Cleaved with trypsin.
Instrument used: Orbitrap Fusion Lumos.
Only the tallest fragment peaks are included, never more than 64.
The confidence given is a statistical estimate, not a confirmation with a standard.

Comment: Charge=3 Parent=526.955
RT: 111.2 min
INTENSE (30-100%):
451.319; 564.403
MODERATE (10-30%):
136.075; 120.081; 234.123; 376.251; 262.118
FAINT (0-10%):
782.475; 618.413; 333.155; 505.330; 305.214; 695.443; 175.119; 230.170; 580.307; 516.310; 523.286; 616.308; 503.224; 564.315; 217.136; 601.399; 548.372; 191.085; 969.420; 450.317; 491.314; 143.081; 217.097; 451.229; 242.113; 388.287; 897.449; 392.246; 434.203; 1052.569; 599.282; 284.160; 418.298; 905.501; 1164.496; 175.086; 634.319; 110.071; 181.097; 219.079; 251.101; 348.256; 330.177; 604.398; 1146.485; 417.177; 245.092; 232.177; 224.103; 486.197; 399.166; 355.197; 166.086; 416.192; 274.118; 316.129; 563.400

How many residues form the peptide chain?
The peptide is 11 residues long.

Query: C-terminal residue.
K, lysine.

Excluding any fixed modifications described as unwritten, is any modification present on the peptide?
Yes, this peptide carries a TMTpro tag on K11.

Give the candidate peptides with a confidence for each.
NFATSLYSMIK[TMTpro] (very strong, 99%)

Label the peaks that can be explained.
y1 at 451.32, y2 at 564.40, y3 at 695.44, y4 at 782.48, b2 at 262.12, b3 at 333.16, b4 at 434.20, b6 at 634.32, b2-NH3 at 245.09, b3-NH3 at 316.13, b4-H2O at 416.19, b4-NH3 at 417.18, b5-H2O at 503.22, b6-H2O at 616.31, a2 at 234.12, internal SM-CO at 191.09, internal SM at 219.08, internal YS at 251.10, immonium F at 120.08, immonium Y at 136.08, tag ion at 305.21

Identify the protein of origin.
Annexin A5 (Anxa5, P48036), residues 289 to 299.

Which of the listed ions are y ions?
y1, y2, y3 and y4.

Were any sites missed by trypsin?
The peptide contains none.